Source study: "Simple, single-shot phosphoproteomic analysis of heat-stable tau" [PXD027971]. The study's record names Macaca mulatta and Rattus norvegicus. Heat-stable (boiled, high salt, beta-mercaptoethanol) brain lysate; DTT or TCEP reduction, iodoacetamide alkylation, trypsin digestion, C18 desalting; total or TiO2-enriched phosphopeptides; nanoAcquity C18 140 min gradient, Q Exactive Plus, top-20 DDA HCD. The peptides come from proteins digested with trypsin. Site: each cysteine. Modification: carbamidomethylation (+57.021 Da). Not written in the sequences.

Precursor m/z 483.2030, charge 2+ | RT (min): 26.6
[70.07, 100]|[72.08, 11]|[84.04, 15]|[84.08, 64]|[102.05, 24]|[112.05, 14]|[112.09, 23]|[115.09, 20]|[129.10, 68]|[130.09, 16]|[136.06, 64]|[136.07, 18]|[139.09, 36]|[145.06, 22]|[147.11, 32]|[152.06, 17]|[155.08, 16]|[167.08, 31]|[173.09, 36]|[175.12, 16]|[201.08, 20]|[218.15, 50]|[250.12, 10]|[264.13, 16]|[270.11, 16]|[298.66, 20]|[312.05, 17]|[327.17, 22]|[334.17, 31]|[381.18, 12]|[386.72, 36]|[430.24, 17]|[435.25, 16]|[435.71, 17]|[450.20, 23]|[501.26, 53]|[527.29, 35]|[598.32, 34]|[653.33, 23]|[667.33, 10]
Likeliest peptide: AES(ph)PPADAK
Confidence in the match: 0.99
Modifications: phosphorylation on S3
Chemical formula: C37H61N10O18P
Calculated mass: 964.3903 Da
Precursor error: +1.2 ppm
Explained intensity: 52%
Bonds covered: 5 of 8
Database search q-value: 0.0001
Precursor neutral mass: 964.391 Da
Identified fragments:
  147.11 y1 +K
  218.15 y2 +A
  501.26 y5 +PAD
  598.32 y6 +P
  201.08 b2 +AE
  129.10 y1-18
  130.09 y1-17
  667.33 y7-98
  334.17 y7-98^2
  270.11 b3-98
  173.09 a2
  381.18 internal PPAD
  70.07 immonium P
  84.04 immonium E-18
  84.08 immonium K-17
  102.05 immonium E